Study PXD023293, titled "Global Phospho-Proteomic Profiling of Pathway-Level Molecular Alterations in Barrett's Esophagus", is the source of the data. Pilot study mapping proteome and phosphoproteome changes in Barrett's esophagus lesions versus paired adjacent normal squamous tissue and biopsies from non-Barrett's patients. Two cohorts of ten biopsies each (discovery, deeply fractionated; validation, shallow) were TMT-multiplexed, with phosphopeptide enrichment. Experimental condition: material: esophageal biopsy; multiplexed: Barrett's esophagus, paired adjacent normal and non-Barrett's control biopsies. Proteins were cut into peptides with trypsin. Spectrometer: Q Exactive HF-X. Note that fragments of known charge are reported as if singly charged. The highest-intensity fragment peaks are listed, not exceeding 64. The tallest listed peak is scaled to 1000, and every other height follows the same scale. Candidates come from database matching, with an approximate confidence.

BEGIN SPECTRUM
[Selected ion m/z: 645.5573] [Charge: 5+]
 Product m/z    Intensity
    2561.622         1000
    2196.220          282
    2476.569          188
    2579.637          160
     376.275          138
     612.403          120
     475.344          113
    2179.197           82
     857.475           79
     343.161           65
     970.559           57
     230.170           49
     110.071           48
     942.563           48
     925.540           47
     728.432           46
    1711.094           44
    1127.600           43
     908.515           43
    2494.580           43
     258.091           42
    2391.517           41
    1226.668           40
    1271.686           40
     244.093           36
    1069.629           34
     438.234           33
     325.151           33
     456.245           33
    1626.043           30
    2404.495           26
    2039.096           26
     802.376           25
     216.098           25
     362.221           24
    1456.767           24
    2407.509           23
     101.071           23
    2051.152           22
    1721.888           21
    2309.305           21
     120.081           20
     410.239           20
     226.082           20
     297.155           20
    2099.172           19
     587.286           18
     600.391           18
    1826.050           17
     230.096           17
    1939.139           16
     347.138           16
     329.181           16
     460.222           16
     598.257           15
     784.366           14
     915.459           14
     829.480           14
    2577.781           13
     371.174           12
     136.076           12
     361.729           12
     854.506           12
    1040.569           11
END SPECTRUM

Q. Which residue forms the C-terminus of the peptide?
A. K = lysine.

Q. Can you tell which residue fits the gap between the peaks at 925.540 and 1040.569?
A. gap=115.029; residue=aspartate (D); residue mass=115.027

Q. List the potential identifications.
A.
#1 ENVIMSQILPC[Carbamidomethyl]IK[TMT6plex]ELVSDANQHVK[TMT6plex] (99%)

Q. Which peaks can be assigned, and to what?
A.
imm(Q)	101.071
imm(H)	110.071
a2	216.098
b2-H2O	226.082
intact tag	230.170
b2	244.093
b3-H2O	325.151
internal SQI	329.181
b3	343.161
internal MSQ	347.138
y4-NH3++	362.221
internal LPC[Carbamidomethyl]	371.174
y1	376.275
b4-H2O	438.234
b4	456.245
internal IMSQ	460.222
y2	475.344
b5	587.286
internal IK[TMT6plex]E	600.391
y3	612.403
internal PC[Carbamidomethyl]IK[TMT6plex]	728.432
b7-H2O	784.366
b7	802.376
y5	854.506
internal PC[Carbamidomethyl]IK[TMT6plex]E	857.475
y6-NH3	908.515
b8	915.459
y6	925.540
internal PC[Carbamidomethyl]IK[TMT6plex]EL	970.559
y7	1040.569
y8	1127.600
y9	1226.668
y12	1826.050
y13	1939.139
y14	2099.172
y15-NH3	2179.197
y15	2196.220
y16	2309.305